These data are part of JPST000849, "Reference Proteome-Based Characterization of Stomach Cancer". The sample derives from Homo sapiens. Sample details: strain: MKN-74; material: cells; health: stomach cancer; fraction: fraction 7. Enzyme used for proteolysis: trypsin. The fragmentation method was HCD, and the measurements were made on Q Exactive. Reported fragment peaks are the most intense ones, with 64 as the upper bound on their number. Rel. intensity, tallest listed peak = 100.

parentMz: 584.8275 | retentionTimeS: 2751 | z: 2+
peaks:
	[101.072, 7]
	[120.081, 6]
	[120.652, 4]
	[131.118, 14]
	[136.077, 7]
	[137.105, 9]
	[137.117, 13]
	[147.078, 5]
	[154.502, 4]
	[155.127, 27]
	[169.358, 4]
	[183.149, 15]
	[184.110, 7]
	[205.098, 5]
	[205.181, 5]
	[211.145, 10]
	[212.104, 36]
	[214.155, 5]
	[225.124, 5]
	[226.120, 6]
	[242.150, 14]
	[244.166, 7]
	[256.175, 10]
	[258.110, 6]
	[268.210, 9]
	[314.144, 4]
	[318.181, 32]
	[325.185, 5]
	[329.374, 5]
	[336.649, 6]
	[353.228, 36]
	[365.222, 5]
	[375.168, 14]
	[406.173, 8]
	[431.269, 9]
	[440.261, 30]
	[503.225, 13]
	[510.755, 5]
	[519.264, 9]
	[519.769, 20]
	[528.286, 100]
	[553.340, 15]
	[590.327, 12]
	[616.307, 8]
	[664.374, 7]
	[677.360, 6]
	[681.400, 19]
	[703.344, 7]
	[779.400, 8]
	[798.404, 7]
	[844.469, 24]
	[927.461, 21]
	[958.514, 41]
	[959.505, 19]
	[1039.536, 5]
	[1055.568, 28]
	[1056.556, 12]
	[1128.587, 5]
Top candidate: IPNYQLSPTK(+8.01) - 0.99
Mods: a heavy SILAC label on K10
Molecular formula: C47[13C]6H85N11[15N]2O16
Calculated mass: 1167.6379 Da
Intensity explained: 67%
Cleavages seen: 9 of 9
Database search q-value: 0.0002
Protein match: Nibrin (NBN, O60934)
Protein's organism: Homo sapiens
Interpreted peaks:
immonium Q: 101.072
immonium Y: 136.077
y1-H2O: 137.117
y1: 155.127
a2: 183.149
internal-PN-CO: 184.110
b2: 211.145
internal-PN: 212.104
internal-QL-CO: 214.155
internal-QL: 242.150
y2: 256.175
b3: 325.185
y3: 353.228
internal-PNY: 375.168
internal-NYQ: 406.173
y4: 440.261
internal-PNYQ: 503.225
y9-NH3²⁺: 519.769
y9²⁺: 528.286
y5: 553.340
b5: 616.307
y6-NH3: 664.374
y6: 681.400
internal-PNYQLS: 703.344
y7: 844.469
y8: 958.514
y9: 1055.568